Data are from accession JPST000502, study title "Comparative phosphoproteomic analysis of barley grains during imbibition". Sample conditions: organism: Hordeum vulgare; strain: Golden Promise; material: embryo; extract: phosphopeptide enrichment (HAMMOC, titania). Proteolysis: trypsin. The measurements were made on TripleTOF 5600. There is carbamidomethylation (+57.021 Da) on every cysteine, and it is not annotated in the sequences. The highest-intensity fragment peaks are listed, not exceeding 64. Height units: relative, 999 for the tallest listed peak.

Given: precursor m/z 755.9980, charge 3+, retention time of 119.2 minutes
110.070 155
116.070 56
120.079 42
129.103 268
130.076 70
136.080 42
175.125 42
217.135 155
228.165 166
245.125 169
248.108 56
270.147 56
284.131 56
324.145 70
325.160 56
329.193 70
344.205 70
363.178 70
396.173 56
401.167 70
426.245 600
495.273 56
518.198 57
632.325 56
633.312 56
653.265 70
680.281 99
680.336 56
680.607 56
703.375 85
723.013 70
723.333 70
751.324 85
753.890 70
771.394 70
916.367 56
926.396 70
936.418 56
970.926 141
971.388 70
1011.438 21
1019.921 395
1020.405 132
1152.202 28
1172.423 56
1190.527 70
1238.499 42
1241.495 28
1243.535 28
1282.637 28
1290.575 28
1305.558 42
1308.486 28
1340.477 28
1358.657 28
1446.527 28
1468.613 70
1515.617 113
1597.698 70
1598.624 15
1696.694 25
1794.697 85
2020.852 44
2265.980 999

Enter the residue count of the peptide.
Peptide length = 19 residues.

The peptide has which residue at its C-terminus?
R = arginine.

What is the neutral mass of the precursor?
Subtract 1.00728 from the m/z and multiply the result by 3: 2264.972 Da.

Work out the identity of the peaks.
{"y3 +PGR": 329.19, "y4 +P": 426.25, "y8": 916.37, "y15": 1794.70, "y16++ +F": 971.39, "y17++ +P": 1019.92, "y17+++": 680.28, "y5-H3PO4": 495.27, "y6-H3PO4": 632.33, "y11-H3PO4": 1190.53, "y12-H3PO4": 1305.56, "y13-H3PO4": 1468.61, "y17-H3PO4++": 970.93, "prec-H3PO4+++": 723.33, "prec": 2265.98, "imm. H": 110.07, "imm. F": 120.08}

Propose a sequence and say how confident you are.
VKPFVEYDNEEDAHS(+79.97)PPGR
P(correct): 99%
Not ruled out: nothing close